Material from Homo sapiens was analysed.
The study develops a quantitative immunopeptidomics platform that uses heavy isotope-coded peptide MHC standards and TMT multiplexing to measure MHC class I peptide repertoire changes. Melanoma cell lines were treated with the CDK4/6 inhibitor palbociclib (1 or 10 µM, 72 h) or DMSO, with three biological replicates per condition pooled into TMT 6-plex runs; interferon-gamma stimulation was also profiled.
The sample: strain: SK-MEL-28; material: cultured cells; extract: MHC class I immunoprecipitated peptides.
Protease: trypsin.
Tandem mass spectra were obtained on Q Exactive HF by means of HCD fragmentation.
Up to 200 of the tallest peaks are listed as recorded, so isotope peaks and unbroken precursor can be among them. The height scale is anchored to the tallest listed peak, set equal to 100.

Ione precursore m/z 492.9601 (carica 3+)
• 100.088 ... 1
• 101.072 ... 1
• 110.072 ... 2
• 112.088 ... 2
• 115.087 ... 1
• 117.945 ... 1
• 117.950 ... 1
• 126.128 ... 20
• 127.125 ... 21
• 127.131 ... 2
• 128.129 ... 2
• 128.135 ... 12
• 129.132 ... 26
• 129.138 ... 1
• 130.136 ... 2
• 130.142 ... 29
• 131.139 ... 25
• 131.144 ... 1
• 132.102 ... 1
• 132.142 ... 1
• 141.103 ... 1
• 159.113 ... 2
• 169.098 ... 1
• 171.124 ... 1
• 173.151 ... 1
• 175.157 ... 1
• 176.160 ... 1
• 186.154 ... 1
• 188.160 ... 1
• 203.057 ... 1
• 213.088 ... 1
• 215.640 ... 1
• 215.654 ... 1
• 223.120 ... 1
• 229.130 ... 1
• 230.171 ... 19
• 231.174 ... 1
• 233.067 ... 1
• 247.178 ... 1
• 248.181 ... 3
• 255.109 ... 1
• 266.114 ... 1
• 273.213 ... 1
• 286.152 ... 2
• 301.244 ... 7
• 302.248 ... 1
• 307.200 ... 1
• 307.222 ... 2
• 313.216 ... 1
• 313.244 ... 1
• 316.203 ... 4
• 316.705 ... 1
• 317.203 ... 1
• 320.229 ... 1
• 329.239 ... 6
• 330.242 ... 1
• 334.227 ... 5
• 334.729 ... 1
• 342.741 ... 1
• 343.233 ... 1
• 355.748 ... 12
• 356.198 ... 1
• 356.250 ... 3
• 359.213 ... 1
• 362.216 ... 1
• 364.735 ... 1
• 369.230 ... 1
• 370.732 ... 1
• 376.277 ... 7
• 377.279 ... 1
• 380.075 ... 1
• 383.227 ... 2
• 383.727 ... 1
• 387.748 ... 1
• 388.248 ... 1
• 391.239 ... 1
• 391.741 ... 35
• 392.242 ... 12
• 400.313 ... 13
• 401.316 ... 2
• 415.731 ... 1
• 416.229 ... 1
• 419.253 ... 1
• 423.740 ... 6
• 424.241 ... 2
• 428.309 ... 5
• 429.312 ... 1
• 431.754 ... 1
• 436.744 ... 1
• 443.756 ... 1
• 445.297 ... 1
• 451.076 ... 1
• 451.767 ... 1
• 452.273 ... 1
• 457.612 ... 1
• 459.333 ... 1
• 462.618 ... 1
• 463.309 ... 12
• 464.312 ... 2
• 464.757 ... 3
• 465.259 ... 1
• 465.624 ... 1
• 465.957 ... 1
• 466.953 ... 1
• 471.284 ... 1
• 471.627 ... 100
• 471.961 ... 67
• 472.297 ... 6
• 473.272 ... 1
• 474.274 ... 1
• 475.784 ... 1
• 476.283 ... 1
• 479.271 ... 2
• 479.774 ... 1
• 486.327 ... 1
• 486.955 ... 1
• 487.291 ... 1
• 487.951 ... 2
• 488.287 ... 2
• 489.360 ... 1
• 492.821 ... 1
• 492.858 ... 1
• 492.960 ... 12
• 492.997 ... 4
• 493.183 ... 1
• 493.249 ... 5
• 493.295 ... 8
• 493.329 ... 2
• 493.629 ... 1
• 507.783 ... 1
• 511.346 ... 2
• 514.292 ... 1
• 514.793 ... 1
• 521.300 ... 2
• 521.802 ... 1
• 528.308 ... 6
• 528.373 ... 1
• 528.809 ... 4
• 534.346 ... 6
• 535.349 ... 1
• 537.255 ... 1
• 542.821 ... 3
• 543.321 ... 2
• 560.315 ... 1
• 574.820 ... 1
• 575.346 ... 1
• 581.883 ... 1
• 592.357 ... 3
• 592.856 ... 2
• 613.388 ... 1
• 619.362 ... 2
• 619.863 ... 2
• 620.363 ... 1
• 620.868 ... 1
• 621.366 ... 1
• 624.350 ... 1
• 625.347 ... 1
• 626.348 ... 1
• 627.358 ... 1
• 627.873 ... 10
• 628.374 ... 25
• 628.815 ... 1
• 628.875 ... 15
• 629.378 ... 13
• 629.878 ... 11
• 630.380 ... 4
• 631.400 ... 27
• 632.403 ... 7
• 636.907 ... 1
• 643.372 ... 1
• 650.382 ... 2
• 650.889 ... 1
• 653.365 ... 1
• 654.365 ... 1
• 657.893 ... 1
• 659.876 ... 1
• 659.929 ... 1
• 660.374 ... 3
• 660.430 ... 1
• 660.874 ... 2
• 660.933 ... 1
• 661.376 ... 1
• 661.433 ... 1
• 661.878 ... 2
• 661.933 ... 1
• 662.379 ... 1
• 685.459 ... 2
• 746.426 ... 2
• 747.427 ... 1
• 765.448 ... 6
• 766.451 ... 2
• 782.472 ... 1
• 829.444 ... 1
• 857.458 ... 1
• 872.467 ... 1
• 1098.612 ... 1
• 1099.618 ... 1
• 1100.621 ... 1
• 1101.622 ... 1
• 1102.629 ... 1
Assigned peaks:
| m/z | ion |
|---|---|
| 471.63 | prec-CH4SO^3 |
| 471.96 | prec-CH4SO^3 iso1 |
| 130.14 | reporter ion |
| 631.40 | y4 |
| 129.13 | reporter ion |
| 131.14 | reporter ion |
| 127.13 | reporter ion |
| 126.13 | reporter ion |
| 230.17 | whole tag |
| 400.31 | a2 |
| 492.96 | prec^3 |
| 463.31 | y2 |
| 128.14 | reporter ion |
| 301.24 | a1 |
| 632.40 | y4 iso1 |
| 376.28 | y1 |
| 423.74 | b5^2 |
| 329.24 | b1 |
| 534.35 | y3 |
| 472.30 | prec-CH4SO^3 iso2 |
| 428.31 | b2 |
| 316.20 | y4^2 |
| 542.82 | y8-CH4SO^2 |
| 130.14 | reporter ion |
| 511.35 | b3-CH4SO |
| 128.13 | reporter ion |
| 464.31 | y2 iso1 |
| 112.09 | Imm-R-NH3 |
| 424.24 | b5^2 iso1 |
| 543.32 | y8-CH4SO^2 iso1 |
| 401.32 | a2 iso1 |
| 127.13 | reporter ion |
| 746.43 | y5 |
| 829.44 | b5-NH3 |
| 129.14 | reporter ion |
| 451.77 | y6^2 |
| 486.96 | prec-H2O^3 |
| 231.17 | whole tag iso1 |
| 131.14 | reporter ion |
| 782.47 | b5-CH4SO |
| 316.71 | y4^2 iso1 |
| 535.35 | y3 iso1 |
| 575.35 | b3 |
| 613.39 | y4-H2O |
| 302.25 | a1 iso1 |
| 132.14 | reporter ion iso1 |
| 429.31 | b2 iso1 |
| 747.43 | y5 iso1 |
| 377.28 | y1 iso1 |
| 574.82 | y8^2 |
| 452.27 | y6^2 iso1 |
| 507.78 | b7^2 |
| 307.20 | y4-H2O^2 |
| 330.24 | b1 iso1 |
| 487.29 | prec-H2O^3 iso1 |
| 445.30 | y2-H2O |
Top hit: [TMT6plex]-VVM[Oxidation]RDPASK[TMT6plex], probability 0.99
Calculated monoisotopic mass: 1475.8536 Da
Share of listed intensity explained: 61%
Cleavages seen: 8 of 8
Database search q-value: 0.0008
Source protein: Heterogeneous nuclear ribonucleoproteins A2/B1 (HNRNPA2B1, P22626)
Cleavage: one end was not made by the enzyme
Residues whose order the peaks leave open: none